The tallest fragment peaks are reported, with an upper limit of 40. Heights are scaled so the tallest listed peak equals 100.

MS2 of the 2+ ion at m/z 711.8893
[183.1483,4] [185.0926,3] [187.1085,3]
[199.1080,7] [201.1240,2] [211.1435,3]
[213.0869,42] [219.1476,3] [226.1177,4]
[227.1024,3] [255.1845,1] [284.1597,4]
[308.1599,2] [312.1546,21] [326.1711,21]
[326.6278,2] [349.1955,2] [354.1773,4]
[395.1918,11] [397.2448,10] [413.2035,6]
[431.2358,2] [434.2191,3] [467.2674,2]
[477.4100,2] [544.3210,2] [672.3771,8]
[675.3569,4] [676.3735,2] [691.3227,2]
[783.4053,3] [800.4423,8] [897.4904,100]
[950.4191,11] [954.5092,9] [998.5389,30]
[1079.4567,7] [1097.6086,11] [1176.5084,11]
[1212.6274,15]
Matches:
1) LPDVTPQQINAAR (confidence 99%)
Modifications: none | Monoisotopic mass: 1421.7627 Da | Error: +1.0 ppm | Intensity explained: 76% | Bonds covered: 8 of 12 | Protein match: Flagellar radial spoke protein (LMXM_13_0430, E9AP67) | Protein positions: 248-260 | Neutral mass: 1421.764 Da | Order not fixed by the main ion series: L1-P2, N10-R13
Peaks accounted for:
[183.1483,4][a2] [185.0926,3][internal PD-CO] [187.1085,3][?]
[199.1080,7][internal TP] [201.1240,2][internal VT] [211.1435,3][b2]
[213.0869,42][internal PD] [219.1476,3][?] [226.1177,4][internal PQ]
[227.1024,3][?] [255.1845,1][?] [284.1597,4][?]
[308.1599,2][b3-H2O] [312.1546,21][internal PDV] [326.1711,21][b3]
[326.6278,2][?] [349.1955,2][?] [354.1773,4][internal PQQ]
[395.1918,11][?] [397.2448,10][?] [413.2035,6][internal PDVT]
[431.2358,2][y4] [434.2191,3][?] [467.2674,2][?]
[477.4100,2][?] [544.3210,2][y5] [672.3771,8][y6]
[675.3569,4][?] [676.3735,2][?] [691.3227,2][?]
[783.4053,3][y7-NH3] [800.4423,8][y7] [897.4904,100][y8]
[950.4191,11][?] [954.5092,9][?] [998.5389,30][y9]
[1079.4567,7][?] [1097.6086,11][y10] [1176.5084,11][?]
[1212.6274,15][y11]

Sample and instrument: Sample from Leishmania mexicana MHOM/GT/2001/U1103. Enzymatic digestion was performed using trypsin. The instrument was Q Exactive, and the fragmentation method was HCD.